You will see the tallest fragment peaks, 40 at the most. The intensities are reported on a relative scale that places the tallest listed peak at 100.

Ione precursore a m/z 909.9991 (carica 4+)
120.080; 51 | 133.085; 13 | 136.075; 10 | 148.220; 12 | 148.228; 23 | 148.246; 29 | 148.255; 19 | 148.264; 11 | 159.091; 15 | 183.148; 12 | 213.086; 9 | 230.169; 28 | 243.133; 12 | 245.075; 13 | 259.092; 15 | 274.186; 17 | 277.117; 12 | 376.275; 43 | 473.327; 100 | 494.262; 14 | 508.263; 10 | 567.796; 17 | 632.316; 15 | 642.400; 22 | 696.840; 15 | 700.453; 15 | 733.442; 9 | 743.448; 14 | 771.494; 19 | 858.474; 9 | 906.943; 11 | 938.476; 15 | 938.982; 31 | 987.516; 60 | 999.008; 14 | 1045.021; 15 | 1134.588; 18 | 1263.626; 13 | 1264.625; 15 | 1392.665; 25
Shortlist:
  [+229.1629]-IEGLTDEFEELEFLSTINVGLTSVANLPK[+229.1629] [very likely, 90%]
Formula: C159[13C]8H268N34[15N]2O53; Calculated monoisotopic mass: 3635.9592 Da; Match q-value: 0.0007; Observed mass: 3635.967 Da
Peaks accounted for:
mz,ion
120.080,Imm-F
230.169,tag ion
243.133,internal EL
245.075,internal DE
259.092,internal EE
277.117,internal EF
376.275,y1
473.327,y2
642.400,b4
700.453,y4
743.448,b5
771.494,y5
858.474,b6
987.516,b7
1134.588,b8
1263.626,b9
1264.625,b9 13C
1392.665,b10

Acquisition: Species: Felis catus. The sample: material: kidney cortex. Proteolytic enzyme: trypsin. Instrument | Orbitrap Fusion Lumos.